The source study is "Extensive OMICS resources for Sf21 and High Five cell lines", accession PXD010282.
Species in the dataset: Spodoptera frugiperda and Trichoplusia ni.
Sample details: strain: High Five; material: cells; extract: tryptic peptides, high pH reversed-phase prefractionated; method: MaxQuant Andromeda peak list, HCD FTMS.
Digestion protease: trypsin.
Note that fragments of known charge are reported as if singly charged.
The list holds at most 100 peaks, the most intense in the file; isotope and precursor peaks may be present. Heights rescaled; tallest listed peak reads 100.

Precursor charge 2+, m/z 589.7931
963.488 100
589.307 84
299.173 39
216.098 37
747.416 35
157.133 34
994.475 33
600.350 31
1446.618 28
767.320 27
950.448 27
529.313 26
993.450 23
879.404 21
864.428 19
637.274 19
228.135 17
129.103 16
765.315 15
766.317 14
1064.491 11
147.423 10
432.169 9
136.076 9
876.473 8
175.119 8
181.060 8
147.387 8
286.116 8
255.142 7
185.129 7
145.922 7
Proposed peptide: SQSEFASVAPR, 0.99
Molecular formula: C50H79N15O18
Monoisotopic mass: 1177.5728 Da
Mass error: -0.9 ppm
Share of listed intensity explained: 35%
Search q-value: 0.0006
Protein: Neuralized-like protein 4 isoform X1 (LOC113496207, A0A7E5VS25)
Observed mass: 1177.572 Da
Residues whose order the peaks leave open: S1-Q2, S7-P10
Peak annotations: 175.119 = y1; 529.313 = y5; 600.350 = y6; 747.416 = y7; 876.473 = y8; 963.488 = y9; 216.098 = b2; 432.169 = b4; 255.142 = y2-NH3